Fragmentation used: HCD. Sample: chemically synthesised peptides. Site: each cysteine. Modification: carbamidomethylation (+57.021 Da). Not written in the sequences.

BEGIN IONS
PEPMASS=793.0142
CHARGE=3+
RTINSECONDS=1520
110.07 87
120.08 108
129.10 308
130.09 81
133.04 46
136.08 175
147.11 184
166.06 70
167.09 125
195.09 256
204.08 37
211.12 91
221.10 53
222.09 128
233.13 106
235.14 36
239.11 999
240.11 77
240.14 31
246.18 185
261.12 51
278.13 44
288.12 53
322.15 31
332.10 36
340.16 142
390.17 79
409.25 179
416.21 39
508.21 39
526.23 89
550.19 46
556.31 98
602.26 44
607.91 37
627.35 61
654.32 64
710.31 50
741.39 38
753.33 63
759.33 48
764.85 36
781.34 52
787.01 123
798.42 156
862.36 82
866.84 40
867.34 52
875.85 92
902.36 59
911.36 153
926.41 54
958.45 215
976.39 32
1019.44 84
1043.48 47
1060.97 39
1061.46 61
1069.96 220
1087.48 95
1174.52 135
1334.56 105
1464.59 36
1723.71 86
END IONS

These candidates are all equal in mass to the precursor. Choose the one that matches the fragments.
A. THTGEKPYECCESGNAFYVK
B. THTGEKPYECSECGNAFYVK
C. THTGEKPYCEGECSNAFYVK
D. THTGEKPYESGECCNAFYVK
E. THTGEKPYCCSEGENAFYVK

B, that is, THTGEKPYECSECGNAFYVK. Per candidate, the matched b and y ions number 22 for A, 24 for B, 19 for C, 20 for D and 17 for E.

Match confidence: 0.99
Interpreted peaks: 110.07 is imm. H, 120.08 is imm. F, 129.10 is y1-H2O, 130.09 is y1-NH3, 133.04 is imm. C(cam), 136.08 is imm. Y, 147.11 is y1, 211.12 is a2, 221.10 is b2-H2O, 233.13 is int(PY-CO), 239.11 is b2, 246.18 is y2, 261.12 is int(PY), 288.12 is int(TGE), 322.15 is b3-H2O, 332.10 is int(CGN), 340.16 is b3, 390.17 is int(PYE), 409.25 is y3, 416.21 is int(TGEK), 508.21 is b5-H2O, 526.23 is b5, 550.19 is int(PYEC), 556.31 is y4, 602.26 is b10++, 627.35 is y5, 654.32 is b6, 741.39 is y6, 759.33 is y19+++, 787.01 is precursor-H2O+++, 798.42 is y7, 862.36 is y14++, 866.84 is b15-H2O++, 867.34 is b15-H2O++ isotope, 875.85 is b15++, 902.36 is b16-H2O++, 911.36 is b16++, 926.41 is y15++, 958.45 is y8, 976.39 is b17-NH3++, 1019.44 is y17++, 1043.48 is b9, 1060.97 is y18-H2O++, 1061.46 is y18-H2O++ isotope, 1069.96 is y18++, 1087.48 is y9, 1174.52 is y10, 1334.56 is y11, 1723.71 is y14